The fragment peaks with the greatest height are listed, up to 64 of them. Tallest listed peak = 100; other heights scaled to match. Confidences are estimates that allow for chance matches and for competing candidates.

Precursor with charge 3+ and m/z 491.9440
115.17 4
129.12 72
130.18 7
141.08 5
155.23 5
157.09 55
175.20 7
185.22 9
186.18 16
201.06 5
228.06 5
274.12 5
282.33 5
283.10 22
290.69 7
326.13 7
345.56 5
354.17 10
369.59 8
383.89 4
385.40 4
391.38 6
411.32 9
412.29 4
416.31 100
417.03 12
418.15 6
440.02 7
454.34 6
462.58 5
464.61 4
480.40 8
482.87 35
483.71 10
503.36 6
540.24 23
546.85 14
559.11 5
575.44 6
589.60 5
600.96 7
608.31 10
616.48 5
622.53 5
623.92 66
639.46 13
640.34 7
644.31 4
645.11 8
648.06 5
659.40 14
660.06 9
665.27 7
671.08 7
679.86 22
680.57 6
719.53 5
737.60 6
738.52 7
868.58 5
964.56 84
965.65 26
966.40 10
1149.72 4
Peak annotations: 175.20 [y1]; 274.12 [y2]; 411.32 [y3]; 540.24 [y4]; 639.46 [y5]; 738.52 [y6]; 369.59 [y6^2]; 964.56 [y8]; 482.87 [y8^2]; 546.85 [y9^2]; 1149.72 [y10]; 575.44 [y10^2]; 623.92 [y11^2]; 416.31 [y11^3]; 659.40 [y12^2]; 157.09 [b1]; 228.06 [b2]; 600.96 [b11^2]; 129.12 [a1]; 354.17 [a4]; 965.65 [y8+i]
ID: [Carbamyl]-LAPGKPEVVEHVR
Conf.: 0.90
Modified residues: carbamylation on the N-terminus
Mass error: +0.1 ppm
Explained intensity: 65%
Measured neutral mass: 1472.810 Da

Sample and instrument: The biological material was derived from Methylorubrum extorquens PA1. Experimental condition: strain: PA1; material: bacterial cells. Protease for the digest: trypsin. Data were collected with HCD fragmentation on Orbitrap Fusion. Expect fragment mass errors of up to 0.5 m/z.